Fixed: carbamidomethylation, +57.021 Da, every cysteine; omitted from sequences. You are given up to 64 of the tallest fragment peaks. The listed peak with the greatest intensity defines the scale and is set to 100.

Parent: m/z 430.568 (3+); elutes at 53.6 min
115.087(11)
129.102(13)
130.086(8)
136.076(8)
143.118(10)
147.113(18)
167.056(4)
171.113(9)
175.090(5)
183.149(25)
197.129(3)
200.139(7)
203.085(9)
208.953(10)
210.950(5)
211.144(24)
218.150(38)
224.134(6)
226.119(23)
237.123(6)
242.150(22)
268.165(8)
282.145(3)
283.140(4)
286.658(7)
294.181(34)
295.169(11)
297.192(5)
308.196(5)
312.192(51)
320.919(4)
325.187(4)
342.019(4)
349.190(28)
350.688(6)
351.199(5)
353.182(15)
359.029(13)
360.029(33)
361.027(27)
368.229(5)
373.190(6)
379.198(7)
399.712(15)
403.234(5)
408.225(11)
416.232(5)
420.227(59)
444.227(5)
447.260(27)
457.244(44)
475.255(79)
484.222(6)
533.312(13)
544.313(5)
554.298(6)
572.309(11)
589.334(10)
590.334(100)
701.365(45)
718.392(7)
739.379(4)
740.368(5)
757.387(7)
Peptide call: PITYPQGLAMAK - near certain, 99%
Modifications: none
Chemical formula: C59H96N14O16S
Source protein: Ras-related C3 botulinum toxin substrate 1 (RAC1, P63000)
Neutral mass: 1288.682 Da
Assigned peaks:
115.087(11) (unassigned)
129.102(13) (y1-H2O)
130.086(8) (y1-NH3)
136.076(8) (imm(Y))
143.118(10) (internal-GL-CO)
147.113(18) (y1)
167.056(4) (unassigned)
171.113(9) (internal-GL)
175.090(5) (internal-AM-CO)
183.149(25) (a2)
197.129(3) (unassigned)
200.139(7) (y2-H2O)
203.085(9) (internal-AM)
208.953(10) (unassigned)
210.950(5) (unassigned)
211.144(24) (b2)
218.150(38) (y2)
224.134(6) (unassigned)
226.119(23) (internal-PQ)
237.123(6) (unassigned)
242.150(22) (internal-GLA)
268.165(8) (unassigned)
282.145(3) (unassigned)
283.140(4) (internal-PQG)
286.658(7) (unassigned)
294.181(34) (b3-H2O)
295.169(11) (unassigned)
297.192(5) (unassigned)
308.196(5) (unassigned)
312.192(51) (b3)
320.919(4) (unassigned)
325.187(4) (unassigned)
342.019(4) (unassigned)
349.190(28) (y3)
350.688(6) (unassigned)
351.199(5) (unassigned)
353.182(15) (unassigned)
359.029(13) (unassigned)
360.029(33) (unassigned)
361.027(27) (unassigned)
368.229(5) (unassigned)
373.190(6) (internal-GLAM)
379.198(7) (unassigned)
399.712(15) (y8-NH3^2)
403.234(5) (unassigned)
408.225(11) (y8^2)
416.232(5) (unassigned)
420.227(59) (y4)
444.227(5) (unassigned)
447.260(27) (a4)
457.244(44) (b4-H2O)
475.255(79) (b4)
484.222(6) (unassigned)
533.312(13) (y5)
544.313(5) (a5)
554.298(6) (b5-H2O)
572.309(11) (b5)
589.334(10) (unassigned)
590.334(100) (y6)
701.365(45) (y7-NH3)
718.392(7) (y7)
739.379(4) (b7-H2O)
740.368(5) (b7-NH3)
757.387(7) (b7)

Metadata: The sample is from Homo sapiens. The peptide ions were fragmented by HCD.